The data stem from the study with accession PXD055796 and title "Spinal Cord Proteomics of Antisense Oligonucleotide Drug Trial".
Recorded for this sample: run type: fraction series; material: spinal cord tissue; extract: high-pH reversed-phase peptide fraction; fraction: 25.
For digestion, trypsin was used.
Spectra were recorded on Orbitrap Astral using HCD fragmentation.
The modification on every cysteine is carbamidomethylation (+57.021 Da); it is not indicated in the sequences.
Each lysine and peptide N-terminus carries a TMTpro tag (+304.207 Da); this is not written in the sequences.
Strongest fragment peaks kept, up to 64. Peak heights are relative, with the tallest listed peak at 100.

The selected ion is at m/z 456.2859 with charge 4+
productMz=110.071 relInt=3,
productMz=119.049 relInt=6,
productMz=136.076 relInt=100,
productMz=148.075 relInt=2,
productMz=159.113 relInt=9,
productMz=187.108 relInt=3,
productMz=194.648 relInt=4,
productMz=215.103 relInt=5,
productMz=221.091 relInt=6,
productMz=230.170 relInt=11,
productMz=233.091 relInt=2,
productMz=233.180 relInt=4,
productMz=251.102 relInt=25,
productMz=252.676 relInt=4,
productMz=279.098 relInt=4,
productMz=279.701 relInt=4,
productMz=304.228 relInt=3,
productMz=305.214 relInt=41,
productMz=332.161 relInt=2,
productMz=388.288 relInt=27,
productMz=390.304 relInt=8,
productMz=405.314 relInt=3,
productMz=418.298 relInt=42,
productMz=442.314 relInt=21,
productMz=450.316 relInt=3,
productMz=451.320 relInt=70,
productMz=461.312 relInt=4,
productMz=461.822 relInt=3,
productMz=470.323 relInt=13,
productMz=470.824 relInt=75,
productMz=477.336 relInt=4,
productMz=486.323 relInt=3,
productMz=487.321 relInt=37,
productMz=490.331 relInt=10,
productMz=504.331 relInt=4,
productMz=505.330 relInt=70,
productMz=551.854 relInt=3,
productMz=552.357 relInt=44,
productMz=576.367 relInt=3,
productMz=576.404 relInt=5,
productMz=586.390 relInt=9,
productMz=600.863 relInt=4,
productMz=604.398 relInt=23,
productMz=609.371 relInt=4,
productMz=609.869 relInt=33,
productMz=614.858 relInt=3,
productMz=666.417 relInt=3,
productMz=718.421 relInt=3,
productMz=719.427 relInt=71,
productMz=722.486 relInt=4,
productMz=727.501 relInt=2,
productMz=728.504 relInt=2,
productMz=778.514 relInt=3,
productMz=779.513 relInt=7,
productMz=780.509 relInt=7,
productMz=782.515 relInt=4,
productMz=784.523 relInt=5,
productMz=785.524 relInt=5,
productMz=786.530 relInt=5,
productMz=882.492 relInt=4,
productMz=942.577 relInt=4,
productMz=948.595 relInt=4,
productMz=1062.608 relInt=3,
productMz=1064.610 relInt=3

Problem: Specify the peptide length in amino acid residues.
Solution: Residue count: 8.

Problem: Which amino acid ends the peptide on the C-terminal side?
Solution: Lysine (K)

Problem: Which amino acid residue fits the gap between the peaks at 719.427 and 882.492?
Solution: The two peaks differ by 163.065; this matches tyrosine (Y), residue mass 163.063.

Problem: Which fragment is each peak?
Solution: 136.076 imm(Y); 470.824 y3(2+); 719.427 b4; 451.320 y1; 505.330 b2; 552.357 y4(2+); 418.298 b1; 305.214 whole tag; 487.321 b2-H2O; 609.869 y5(2+); 251.102 int. DY-CO; 604.398 b3; 442.314 y2(2+); 490.331 int. GK; 586.390 b3-H2O; 159.113 int. SV-CO; 390.304 a1; 221.091 int. YG; 576.404 a3; 215.103 int. VD; 279.098 int. DY; 477.336 a2; 882.492 b5; 600.863 y5-H2O(2+); 187.108 int. SV

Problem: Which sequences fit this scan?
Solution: LSVDYGKK
Confidence: near certain

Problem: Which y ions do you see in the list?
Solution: y1, y2, y3, y4 and y5.

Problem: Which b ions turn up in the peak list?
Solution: b1, b2, b3, b4 and b5.

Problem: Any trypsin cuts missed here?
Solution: missed=1; after K7.

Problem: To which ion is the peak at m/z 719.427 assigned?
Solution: Ion b4 is the peak at m/z 719.427: the first 4 residues (LSVD), charge 1+.